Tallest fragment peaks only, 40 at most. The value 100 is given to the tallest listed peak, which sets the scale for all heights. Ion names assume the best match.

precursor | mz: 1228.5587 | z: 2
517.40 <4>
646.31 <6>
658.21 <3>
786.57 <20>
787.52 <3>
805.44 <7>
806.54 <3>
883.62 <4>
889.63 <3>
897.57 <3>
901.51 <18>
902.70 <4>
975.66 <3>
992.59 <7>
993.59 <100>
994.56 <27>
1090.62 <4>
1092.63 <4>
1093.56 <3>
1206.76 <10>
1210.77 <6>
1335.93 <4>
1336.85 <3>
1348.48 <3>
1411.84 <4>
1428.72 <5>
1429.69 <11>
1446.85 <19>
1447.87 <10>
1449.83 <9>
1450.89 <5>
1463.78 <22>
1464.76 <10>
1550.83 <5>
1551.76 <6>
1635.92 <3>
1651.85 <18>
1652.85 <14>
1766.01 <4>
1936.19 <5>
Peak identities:
517.40: y4+
646.31: y5+
993.59: y8+
1092.63: y9+
1206.76: y10+
1449.83: y12+
1550.83: y13+
1651.85: y14+
805.44: b7+
1463.78: b13+
975.66: y8-H2O+
889.63: b8-NH3+
1446.85: b13-NH3+
806.54: b7+ M+1
994.56: y8+ M+1
1447.87: b13-NH3+ M+1
1450.89: y12+ M+1
1464.76: b13+ M+1
1652.85: y14+ M+1
Likeliest peptide: NYQDGNITTNENVPSYEAQYK[+8.0142]
Probability: 99%
Mods: a heavy SILAC label on K21
Molecular formula: C99[13C]6H154N26[15N]2O40
Matched intensity: 69%
Bond coverage: 8 of 20
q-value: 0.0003
Organism: Staphylococcus aureus
Measured neutral mass: 2455.103 Da

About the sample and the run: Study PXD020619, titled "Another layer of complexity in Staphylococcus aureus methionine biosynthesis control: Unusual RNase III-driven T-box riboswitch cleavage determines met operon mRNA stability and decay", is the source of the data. Derived from Staphylococcus aureus subsp. aureus str. Newman. Proteins were digested with trypsin. Fragments were measured at unit resolution, so match them within 0.5 m/z.